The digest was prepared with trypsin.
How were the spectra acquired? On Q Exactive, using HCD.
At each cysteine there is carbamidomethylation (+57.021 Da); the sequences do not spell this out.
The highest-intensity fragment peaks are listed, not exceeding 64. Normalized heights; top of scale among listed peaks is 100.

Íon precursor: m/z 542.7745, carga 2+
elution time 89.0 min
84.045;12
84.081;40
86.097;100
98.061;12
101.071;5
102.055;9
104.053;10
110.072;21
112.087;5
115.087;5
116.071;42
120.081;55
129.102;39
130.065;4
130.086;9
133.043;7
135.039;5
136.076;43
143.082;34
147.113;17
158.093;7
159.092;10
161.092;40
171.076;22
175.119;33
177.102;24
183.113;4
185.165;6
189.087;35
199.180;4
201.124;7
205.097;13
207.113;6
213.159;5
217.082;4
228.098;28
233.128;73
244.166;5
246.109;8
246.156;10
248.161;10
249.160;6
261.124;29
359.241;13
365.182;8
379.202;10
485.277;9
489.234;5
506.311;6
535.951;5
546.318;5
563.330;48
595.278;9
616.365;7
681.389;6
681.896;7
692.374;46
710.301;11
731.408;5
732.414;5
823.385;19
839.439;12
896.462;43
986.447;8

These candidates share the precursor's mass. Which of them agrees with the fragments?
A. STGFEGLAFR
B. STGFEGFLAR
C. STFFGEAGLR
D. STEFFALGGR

B = STGFEGFLAR.

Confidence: confident, 99%
Explained peaks: 175.119 -> y1; 246.156 -> y2; 359.241 -> y3; 506.311 -> y4; 563.330 -> y5; 692.374 -> y6; 839.439 -> y7; 896.462 -> y8; 189.087 -> b2; 246.109 -> b3; 158.093 -> y1-NH3; 171.076 -> b2-H2O; 228.098 -> b3-H2O; 161.092 -> a2; 177.102 -> int GF-CO; 205.097 -> int GF; 84.045 -> immonium E-H2O; 86.097 -> immonium L/I; 102.055 -> immonium E; 112.087 -> immonium R-NH3; 120.081 -> immonium F